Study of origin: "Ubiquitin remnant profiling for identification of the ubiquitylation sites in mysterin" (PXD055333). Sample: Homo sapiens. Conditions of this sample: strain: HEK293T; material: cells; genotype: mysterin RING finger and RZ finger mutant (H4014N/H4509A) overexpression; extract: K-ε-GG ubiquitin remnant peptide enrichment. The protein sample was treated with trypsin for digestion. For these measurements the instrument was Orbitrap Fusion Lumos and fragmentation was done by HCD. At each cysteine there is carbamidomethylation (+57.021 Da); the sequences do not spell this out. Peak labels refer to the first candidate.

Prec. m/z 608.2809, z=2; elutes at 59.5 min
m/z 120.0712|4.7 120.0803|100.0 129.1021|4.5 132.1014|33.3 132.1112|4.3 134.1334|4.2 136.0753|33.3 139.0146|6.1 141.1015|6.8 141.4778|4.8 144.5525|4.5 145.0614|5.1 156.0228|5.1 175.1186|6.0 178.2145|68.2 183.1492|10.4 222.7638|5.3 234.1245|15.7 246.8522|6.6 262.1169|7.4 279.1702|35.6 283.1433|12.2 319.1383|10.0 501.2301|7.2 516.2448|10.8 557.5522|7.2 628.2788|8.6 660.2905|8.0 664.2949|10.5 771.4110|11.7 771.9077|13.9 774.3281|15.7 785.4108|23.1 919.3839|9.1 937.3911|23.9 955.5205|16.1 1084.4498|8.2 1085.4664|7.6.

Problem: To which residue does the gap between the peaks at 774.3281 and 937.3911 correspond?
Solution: Gap 163.0630: tyrosine (Y), residue mass 163.0633.

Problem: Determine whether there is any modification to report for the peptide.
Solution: Yes. What should be reported: a diglycine remnant of ubiquitin on K4.

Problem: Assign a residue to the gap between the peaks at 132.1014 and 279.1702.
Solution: Gap 147.0688: phenylalanine (F), residue mass 147.0684.

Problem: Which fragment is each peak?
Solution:
- y1 +I, 132.1014
- y2 +F, 279.1702
- b2 +GS, 145.0614
- b4 +EK[GG], 516.2448
- b6 +EE, 774.3281
- b7 +Y, 937.3911
- b8 +F, 1084.4498
- b7-18, 919.3839
- internal EK[GG]E, 501.2301
- internal K[GG]EEY, 664.2949
- imm. F, 120.0803
- imm. Y, 136.0753

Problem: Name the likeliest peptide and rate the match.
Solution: GSEK[GG]EEYFI 99%

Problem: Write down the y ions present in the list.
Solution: y1 and y2.

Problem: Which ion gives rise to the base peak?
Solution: m/z 120.0803 is assigned as imm. F, that is, the immonium ion of phenylalanine.